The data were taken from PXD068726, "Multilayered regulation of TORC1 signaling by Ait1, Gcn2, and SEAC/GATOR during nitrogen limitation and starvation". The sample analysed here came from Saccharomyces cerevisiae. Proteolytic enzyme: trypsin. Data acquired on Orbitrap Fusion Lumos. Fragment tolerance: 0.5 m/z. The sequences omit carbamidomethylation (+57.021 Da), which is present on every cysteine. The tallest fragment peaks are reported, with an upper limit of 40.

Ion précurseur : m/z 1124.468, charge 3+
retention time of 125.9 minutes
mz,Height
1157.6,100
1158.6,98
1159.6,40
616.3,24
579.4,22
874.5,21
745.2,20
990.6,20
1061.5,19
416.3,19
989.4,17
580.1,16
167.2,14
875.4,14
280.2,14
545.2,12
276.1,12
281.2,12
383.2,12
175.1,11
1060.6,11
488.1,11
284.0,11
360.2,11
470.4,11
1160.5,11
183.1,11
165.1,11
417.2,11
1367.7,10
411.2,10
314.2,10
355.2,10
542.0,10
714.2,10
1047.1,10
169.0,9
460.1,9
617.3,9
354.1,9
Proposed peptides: {"FQDDEQNAGEDDNDIMS[Phospho]PLPADEEAELQR": "90%"}
Modifications: phosphorylation on S17 | Elemental formula: C134H204N37O61PS | Monoisotopic mass: 3370.3457 Da | Bond coverage: 10 of 28 | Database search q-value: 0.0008
Identified fragments: y(10) = 1157.6 | y(5) = 616.3 | y(10)++ = 579.4 | y(7) = 874.5 | y(6) or b(6)-H2O = 745.2 | y(3) = 416.3 | y(8) = 989.4 | y(7) 13C = 875.4 | y(4) = 545.2 | b(2) = 276.1 | y(1) = 175.1 | y(9) = 1060.6 | b(4)-H2O = 488.1 | y(12) = 1367.7 | y(5) 13C = 617.3